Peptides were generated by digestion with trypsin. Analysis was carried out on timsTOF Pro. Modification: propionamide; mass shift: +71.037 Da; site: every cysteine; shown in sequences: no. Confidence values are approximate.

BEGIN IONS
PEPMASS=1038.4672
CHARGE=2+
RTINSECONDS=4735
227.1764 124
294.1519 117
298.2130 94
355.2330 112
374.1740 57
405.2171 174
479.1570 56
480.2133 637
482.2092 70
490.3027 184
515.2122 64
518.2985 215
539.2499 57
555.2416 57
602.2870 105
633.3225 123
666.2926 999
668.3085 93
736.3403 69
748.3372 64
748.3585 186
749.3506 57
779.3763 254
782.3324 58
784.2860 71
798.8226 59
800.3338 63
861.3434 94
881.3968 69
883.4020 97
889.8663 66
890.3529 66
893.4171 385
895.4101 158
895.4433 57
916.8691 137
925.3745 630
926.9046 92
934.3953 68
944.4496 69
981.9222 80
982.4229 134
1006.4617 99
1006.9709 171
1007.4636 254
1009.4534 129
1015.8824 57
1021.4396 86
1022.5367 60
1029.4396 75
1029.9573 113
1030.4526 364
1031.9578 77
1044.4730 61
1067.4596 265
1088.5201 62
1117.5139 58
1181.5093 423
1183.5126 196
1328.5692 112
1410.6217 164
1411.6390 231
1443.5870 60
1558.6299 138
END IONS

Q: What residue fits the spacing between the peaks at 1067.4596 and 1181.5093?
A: The gap amounts to 114.0497; the matching residue is asparagine (N) at residue mass 114.0429.

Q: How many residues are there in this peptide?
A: Length: 17 residues.

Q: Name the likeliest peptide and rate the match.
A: LLAGYDDFNCNIWDAM(+15.99)K 99%

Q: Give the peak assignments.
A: 227.1764 [b2]; 294.1519 [y2]; 298.2130 [b3]; 355.2330 [b4]; 480.2133 [y4]; 490.3027 [a5]; 518.2985 [b5]; 633.3225 [b6]; 666.2926 [y5]; 748.3585 [b7]; 779.3763 [y6]; 861.3434 [y13^2+]; 889.8663 [y14^2+]; 893.4171 [y7]; 895.4101 [b8]; 916.8691 [y15-NH3^2+]; 925.3745 [y15^2+]; 981.9222 [y16^2+]; 982.4229 [y16^2+ 13C]; 1006.4617 [prec-CH4SO^2+]; 1006.9709 [prec-CH4SO^2+ 13C]; 1007.4636 [prec-CH4SO^2+ 13C2]; 1009.4534 [b9]; 1029.4396 [prec-H2O^2+]; 1029.9573 [prec-NH3^2+]; 1067.4596 [y8]; 1117.5139 [y9-CH4SO]; 1181.5093 [y9]; 1183.5126 [b10]; 1328.5692 [y10]; 1410.6217 [b12]; 1443.5870 [y11]; 1558.6299 [y12]

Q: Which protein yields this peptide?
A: Guanine nucleotide-binding protein G(I)/G(S)/G(T) subunit beta-2 (GNB2, P62879), residues 285 to 301.

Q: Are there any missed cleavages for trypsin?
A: None present.

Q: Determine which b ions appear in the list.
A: b2, b3, b4, b5, b6, b7, b8, b9, b10 and b12.

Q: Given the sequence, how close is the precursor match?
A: The m/z should be 1038.4637 in theory, so the error is +3.4 ppm.